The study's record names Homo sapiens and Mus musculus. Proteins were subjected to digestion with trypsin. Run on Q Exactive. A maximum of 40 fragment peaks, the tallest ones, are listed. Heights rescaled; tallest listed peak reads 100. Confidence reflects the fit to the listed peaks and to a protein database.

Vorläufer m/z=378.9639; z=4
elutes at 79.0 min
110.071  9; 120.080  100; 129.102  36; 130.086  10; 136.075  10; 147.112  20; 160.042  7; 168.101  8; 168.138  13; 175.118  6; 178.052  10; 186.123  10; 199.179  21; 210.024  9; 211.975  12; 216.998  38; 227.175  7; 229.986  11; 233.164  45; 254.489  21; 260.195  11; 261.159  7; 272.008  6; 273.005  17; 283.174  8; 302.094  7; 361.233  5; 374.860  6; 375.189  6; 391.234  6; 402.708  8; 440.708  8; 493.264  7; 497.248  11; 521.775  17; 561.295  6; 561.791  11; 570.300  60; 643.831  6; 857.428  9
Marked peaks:
147.112,y1+ +K
260.195,y2+ +L
391.234,y3+ +M
857.428,y7+
493.264,y8++ +K
521.775,y9++ +G
570.300,y10++ +P
643.831,y11++ +F
227.175,b2+ +IL
129.102,y1-H2O+
130.086,y1-NH3+
561.295,y10-H2O++
561.791,y10-NH3++
199.179,a2+
186.123,internal GK
233.164,internal LF-CO
261.159,internal LF
283.174,internal PGK
110.071,Imm-H
120.080,Imm-F
Likeliest peptide: ILFPGKTNNHMLK - confident
PTMs: none
Elemental formula: C69H113N19O17S
Backbone bonds with an ion: 8 of 12
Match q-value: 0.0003
Measured neutral mass: 1511.826 Da